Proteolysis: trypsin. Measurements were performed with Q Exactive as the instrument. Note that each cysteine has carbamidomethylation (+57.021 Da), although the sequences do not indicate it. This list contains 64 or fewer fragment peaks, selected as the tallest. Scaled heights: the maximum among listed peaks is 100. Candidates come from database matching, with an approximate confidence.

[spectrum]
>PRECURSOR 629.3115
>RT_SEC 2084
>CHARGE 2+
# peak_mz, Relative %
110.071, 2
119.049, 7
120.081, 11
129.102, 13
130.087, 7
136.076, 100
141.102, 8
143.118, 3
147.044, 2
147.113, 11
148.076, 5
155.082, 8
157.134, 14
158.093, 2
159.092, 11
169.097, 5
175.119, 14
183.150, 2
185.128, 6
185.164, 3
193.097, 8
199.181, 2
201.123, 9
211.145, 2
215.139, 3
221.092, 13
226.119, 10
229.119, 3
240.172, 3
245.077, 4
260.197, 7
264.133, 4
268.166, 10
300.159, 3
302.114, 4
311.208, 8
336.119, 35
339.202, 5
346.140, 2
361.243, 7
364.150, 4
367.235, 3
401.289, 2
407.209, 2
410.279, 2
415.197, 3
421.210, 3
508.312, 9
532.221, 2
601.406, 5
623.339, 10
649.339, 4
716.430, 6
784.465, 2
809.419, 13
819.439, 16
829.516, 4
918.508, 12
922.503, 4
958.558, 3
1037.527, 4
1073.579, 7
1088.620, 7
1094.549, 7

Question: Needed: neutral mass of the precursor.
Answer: M = (m/z − 1.00728) × 2 = 1256.608 Da.

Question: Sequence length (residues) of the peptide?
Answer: 10 residues long.

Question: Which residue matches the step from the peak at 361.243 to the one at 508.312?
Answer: The observed gap, 147.069, agrees with the residue mass of phenylalanine (F), 147.068.

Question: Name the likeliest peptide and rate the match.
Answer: YGDLWDFTLK
Conf.: very strong

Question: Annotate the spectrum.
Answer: F immonium = 120.081 | y1-18 = 129.102 | y1-17 = 130.087 | Y immonium = 136.076 | y1 = 147.113 | W immonium = 159.092 | a2 = 193.097 | internal DL-28 = 201.123 | internal TL = 215.139 | b2 = 221.092 | internal DL = 229.119 | y2 = 260.197 | internal WD = 302.114 | b3 = 336.119 | internal DFT-18 = 346.140 | y3 = 361.243 | internal DFT = 364.150 | internal DLW = 415.197 | y4 = 508.312 | y5 = 623.339 | y6 = 809.419 | y7 = 922.503 | y8 = 1037.527 | y9 = 1094.549

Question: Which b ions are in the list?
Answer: b2 and b3.